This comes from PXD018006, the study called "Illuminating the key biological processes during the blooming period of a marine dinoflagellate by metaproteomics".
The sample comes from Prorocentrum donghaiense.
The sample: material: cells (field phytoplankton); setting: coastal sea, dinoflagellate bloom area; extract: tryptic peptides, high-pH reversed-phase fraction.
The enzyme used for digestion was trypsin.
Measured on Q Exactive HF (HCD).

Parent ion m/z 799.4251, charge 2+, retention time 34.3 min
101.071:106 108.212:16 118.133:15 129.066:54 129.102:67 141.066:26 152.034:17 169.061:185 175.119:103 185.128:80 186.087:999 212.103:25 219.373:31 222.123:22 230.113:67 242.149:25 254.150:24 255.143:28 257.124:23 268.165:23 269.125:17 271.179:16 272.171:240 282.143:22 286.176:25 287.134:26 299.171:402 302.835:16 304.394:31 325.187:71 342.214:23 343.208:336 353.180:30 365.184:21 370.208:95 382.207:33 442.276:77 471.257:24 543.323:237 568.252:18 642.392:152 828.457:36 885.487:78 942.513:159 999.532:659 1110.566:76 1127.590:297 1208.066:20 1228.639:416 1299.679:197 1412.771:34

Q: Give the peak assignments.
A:
ion	m/z
b2	186.087
y10	999.532
y12	1228.639
b3	299.171
y3	343.208
y11	1127.590
y2	272.171
y5	543.323
y13	1299.679
b2-NH3	169.061
y9	942.513
y6	642.392
immonium Q	101.071
y1	175.119
b4	370.208
LA internal	185.128
y8	885.487
y4	442.276
y11-NH3	1110.566
TQ internal	230.113
y14	1412.771
b4-NH3	353.180
y2-NH3	255.143
TQG internal	287.134
LAT internal	286.176
TQ-H2O internal	212.103
QL internal	242.149
b5	471.257
VAP internal	268.165
a4	342.214
b3-NH3	282.143
TQG-H2O internal	269.125
a3	271.179

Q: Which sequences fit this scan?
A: GQLATQGGGWVTVAPR (0.99)

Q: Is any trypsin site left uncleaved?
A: No missed sites.